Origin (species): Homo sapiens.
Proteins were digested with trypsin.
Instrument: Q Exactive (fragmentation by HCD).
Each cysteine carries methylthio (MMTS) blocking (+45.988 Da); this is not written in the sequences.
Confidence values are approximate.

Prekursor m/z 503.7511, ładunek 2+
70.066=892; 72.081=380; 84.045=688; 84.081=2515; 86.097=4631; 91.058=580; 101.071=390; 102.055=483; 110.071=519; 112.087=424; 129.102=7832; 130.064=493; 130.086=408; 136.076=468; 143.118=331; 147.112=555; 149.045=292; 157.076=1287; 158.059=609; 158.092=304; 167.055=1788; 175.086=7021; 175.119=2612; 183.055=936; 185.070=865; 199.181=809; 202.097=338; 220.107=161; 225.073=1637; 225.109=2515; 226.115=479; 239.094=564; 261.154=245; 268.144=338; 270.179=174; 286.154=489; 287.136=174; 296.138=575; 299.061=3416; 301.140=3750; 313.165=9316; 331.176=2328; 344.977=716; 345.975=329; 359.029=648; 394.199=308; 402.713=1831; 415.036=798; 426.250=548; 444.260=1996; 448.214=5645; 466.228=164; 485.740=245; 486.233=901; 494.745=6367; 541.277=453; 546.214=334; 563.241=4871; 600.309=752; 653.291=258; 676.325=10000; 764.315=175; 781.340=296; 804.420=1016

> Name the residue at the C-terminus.
Arginine, i.e. R.

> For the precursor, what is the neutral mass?
That works out to 1005.488 Da: (m/z − 1.00728) × 2.

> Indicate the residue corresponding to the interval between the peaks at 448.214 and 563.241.
A gap of 115.027 fits aspartate (D), residue mass 115.027.

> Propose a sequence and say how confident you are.
W[+15.9949]KIDGSER [highly likely, 90%]

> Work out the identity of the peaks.
84.05 -> imm E-H2O, 84.08 -> imm K-NH3, 86.10 -> imm L/I, 102.06 -> imm E, 112.09 -> imm R-NH3, 158.09 -> y1-NH3, 175.09 -> a1, 175.12 -> y1, 286.15 -> y2-H2O, 287.14 -> y2-NH3, 313.17 -> b2-H2O, 331.18 -> b2, 394.20 -> y7-NH3++, 402.71 -> y7++, 426.25 -> b3-H2O, 444.26 -> b3, 448.21 -> y4, 494.75 -> parent-H2O++, 541.28 -> b4-H2O, 546.21 -> y5-NH3, 563.24 -> y5, 676.33 -> y6, 804.42 -> y7

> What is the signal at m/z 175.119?
The peak at m/z 175.119 is the ion y1, which here means the last residue (R), charge 1+.

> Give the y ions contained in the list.
y1, y4, y5, y6 and y7.